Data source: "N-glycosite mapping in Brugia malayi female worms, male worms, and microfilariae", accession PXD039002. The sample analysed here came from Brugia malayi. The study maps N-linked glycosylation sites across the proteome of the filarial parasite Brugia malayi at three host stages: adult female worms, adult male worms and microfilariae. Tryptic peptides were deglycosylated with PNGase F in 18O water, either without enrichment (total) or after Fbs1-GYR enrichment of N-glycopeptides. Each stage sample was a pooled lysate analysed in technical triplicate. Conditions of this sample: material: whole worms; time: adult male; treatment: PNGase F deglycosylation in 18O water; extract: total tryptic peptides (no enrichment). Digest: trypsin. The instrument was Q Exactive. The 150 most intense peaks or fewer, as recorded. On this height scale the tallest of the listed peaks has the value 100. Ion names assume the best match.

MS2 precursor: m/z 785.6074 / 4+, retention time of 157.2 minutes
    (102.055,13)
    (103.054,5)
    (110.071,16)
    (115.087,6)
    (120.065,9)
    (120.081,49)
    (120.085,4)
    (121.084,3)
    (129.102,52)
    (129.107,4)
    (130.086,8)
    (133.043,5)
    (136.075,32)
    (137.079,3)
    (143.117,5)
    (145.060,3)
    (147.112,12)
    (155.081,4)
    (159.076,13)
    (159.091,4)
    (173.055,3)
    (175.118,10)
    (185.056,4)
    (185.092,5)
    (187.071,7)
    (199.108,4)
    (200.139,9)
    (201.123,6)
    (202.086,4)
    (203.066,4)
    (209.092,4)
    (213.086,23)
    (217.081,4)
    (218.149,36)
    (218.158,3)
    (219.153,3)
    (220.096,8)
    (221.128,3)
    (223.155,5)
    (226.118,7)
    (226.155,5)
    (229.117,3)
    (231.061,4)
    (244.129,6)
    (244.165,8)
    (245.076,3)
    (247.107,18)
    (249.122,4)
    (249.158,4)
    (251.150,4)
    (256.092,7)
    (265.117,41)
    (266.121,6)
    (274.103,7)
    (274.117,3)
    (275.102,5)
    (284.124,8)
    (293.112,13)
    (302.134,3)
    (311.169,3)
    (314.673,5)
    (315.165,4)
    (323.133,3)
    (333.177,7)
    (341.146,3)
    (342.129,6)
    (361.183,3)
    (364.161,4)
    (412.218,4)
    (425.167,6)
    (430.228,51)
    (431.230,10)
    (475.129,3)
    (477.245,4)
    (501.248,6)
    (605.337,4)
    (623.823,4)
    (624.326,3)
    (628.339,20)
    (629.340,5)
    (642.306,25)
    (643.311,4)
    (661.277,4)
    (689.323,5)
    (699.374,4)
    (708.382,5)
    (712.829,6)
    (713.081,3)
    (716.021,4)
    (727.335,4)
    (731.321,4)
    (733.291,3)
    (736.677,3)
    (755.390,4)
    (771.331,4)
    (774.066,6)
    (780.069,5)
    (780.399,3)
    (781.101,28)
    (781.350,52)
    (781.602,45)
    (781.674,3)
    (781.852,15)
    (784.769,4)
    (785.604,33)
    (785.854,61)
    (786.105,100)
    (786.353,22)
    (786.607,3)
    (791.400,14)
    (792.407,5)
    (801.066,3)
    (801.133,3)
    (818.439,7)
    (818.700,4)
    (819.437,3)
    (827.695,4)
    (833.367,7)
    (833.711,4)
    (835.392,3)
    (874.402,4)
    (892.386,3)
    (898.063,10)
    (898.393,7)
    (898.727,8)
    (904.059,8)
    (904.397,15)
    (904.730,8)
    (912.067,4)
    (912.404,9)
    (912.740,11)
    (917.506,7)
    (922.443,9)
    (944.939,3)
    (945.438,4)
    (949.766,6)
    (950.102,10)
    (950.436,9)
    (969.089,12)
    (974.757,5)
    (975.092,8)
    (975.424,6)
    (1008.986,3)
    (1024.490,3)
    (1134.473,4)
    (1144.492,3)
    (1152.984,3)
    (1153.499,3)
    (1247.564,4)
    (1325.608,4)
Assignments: 147.112 -> y(1) +K; 218.149 -> y(2) +A; 333.177 -> y(3) +D; 430.228 -> y(4) +P; 642.306 -> y(6) +PD; 755.390 -> y(7) +I; 623.823 -> y(11)^2; 944.939 -> y(16)^2; 1008.986 -> y(17)^2 +K; 835.392 -> y(21)^3; 912.067 -> y(23)^3 +DD; 949.766 -> y(24)^3 +I; 293.112 -> b(2) +EY; 833.367 -> b(20)^3; 904.059 -> b(22)^3 +PD; 974.757 -> b(24)^3 +PD; 129.102 -> y(1)-18; 130.086 -> y(1)-17; 200.139 -> y(2)-18; 201.123 -> y(2)-17; 315.165 -> y(3)-18; 412.218 -> y(4)-18; 275.102 -> b(2)-18; 102.055 -> a(1); 265.117 -> a(2); 781.101 -> precursor-18^4; 781.350 -> precursor-17^4; 785.604 -> precursor^4; 284.124 -> int PDA; 342.129 -> int PED; 364.161 -> int PEH; 425.167 -> int PDPD; 475.129 -> int DDED; 477.245 -> int PEHI; 689.323 -> int PEHIPD; 771.331 -> int PEDWDK; 110.071 -> H immonium; 136.075 -> Y immonium; 159.091 -> W immonium; 137.079 -> Y immonium isotope; 219.153 -> y(2) isotope; 266.121 -> a(2) isotope; 431.230 -> y(4) isotope; 624.326 -> y(11)^2 isotope; 643.311 -> y(6) isotope; 781.602 -> precursor-17^4 isotope; 781.852 -> precursor-17^4 2nd isotope; 785.854 -> precursor^4 isotope; 786.105 -> precursor^4 2nd isotope; 786.353 -> precursor^4 3rd isotope; 904.397 -> b(22)^3 isotope; 904.730 -> b(22)^3 2nd isotope; 912.404 -> y(23)^3 isotope; 912.740 -> y(23)^3 2nd isotope; 945.438 -> y(16)^2 isotope; 950.102 -> y(24)^3 isotope; 950.436 -> y(24)^3 2nd isotope; 975.092 -> b(24)^3 isotope; 975.424 -> b(24)^3 2nd isotope
Possible identities: {"EYIDDEDDKKPEDWDKPEHIPDPDAK": "90%"}
Formula: C137H199N33O52
Calculated mass: 3138.3942 Da
Mass error: +2.0 ppm
Explained intensity: 62%
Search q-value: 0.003
Residues whose order the peaks leave open: E1-Y2, E6-K9, P11-D15, K16-H19, P21-D22
Likely co-fragmented peptide: KDLYANIVLSGGTTMYPGIADR [z=3] - 175.118 -> y(1); 244.129 -> b(2); 361.183 -> y(3); 628.339 -> y(6); 791.400 -> y(7); 818.439 -> b(7); 917.506 -> b(8); 922.443 -> y(8); 1325.608 -> y(13)